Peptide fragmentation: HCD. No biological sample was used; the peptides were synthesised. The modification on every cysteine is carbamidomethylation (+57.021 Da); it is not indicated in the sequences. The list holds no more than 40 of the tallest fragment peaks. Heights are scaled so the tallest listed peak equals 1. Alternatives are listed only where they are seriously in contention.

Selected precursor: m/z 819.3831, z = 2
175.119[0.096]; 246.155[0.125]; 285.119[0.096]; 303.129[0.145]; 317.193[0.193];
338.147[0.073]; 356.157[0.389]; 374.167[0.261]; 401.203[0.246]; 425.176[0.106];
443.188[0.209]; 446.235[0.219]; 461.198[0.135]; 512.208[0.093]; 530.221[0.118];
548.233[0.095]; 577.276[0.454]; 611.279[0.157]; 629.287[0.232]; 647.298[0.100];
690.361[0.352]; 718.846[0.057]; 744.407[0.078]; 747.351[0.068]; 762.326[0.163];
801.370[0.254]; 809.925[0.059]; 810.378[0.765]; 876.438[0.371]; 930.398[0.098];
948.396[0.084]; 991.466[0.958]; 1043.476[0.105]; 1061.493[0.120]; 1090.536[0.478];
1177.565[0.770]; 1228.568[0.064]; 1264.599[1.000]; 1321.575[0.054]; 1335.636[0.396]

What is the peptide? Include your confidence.
SGGTASSVDWIMEAAR
Assignment confidence: confident, 99%

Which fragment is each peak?
175.12 y1
246.16 y2
285.12 b4-H2O
303.13 b4
317.19 y3
356.16 b5-H2O
374.17 b5
443.19 b6-H2O
446.24 y4
461.20 b6
530.22 b7-H2O
548.23 b7
577.28 y5
629.29 b8-H2O
647.30 b8
690.36 y6
718.85 y13^2+
747.35 y14^2+
762.33 b9
810.38 prec-H2O^2+
876.44 y7
930.40 b10-H2O
991.47 y8
1043.48 b11-H2O
1061.49 b11
1090.54 y9
1177.57 y10
1264.60 y11
1321.58 b13
1335.64 y12

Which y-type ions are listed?
y1, y2, y3, y4, y5, y6, y7, y8, y9, y10, y11, y12, y13 and y14.

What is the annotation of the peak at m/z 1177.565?
m/z 1177.565 corresponds to y10, i.e. the last 10 residues (SVDWIMEAAR), charge 1+.

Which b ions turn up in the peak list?
b4, b5, b6, b7, b8, b9, b11 and b13.